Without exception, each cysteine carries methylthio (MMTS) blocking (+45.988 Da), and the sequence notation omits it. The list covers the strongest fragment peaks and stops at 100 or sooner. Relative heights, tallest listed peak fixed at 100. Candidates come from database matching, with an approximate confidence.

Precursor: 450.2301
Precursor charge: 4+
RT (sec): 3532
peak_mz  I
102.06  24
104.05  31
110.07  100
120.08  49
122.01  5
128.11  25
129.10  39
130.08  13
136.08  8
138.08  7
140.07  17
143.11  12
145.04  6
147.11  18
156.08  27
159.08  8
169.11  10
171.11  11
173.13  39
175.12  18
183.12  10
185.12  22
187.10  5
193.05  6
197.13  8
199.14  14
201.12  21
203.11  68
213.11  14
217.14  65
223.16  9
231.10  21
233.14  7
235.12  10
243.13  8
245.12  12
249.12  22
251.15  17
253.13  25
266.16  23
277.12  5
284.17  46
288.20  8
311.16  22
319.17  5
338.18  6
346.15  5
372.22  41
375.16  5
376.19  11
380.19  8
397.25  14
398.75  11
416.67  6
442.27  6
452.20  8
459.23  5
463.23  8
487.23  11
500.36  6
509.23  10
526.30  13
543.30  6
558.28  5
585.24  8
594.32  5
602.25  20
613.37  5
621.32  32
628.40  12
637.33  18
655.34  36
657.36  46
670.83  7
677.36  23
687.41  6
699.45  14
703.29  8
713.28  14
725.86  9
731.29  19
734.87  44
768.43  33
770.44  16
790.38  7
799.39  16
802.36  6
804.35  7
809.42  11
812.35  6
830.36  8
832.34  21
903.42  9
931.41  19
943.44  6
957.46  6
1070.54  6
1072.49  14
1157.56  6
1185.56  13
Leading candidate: VTEDSRDQVLEELHK - very strong, 99%
Chemical formula: C75H124N22O29 | Calculated mass: 1796.8905 Da | Backbone bonds with an ion: 10 of 14 | Stretches of unproven order: V1-T2, S5-Q8
Peak annotations:
102.06: immonium E
110.07: immonium H
147.11: y1
173.13: a2
201.12: b2
266.16: y2-H2O
284.17: y2
319.17: y5-H2O^2+
380.19: internal ELH
397.25: y3
487.23: internal SRDQ
509.23: internal EELH
526.30: y4
637.33: y5-H2O
655.34: y5
677.36: y11^2+
734.87: y12^2+
768.43: y6
790.38: y13-H2O^2+
799.39: y13^2+
903.42: a8
931.41: b8

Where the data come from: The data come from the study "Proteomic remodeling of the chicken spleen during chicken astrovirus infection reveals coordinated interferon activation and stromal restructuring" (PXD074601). This one is from Gallus gallus. The sample: strain: specific-pathogen-free White Leghorn; material: spleen; time: 4 days post-infection. The sample was digested using trypsin. Which instrument? Q Exactive.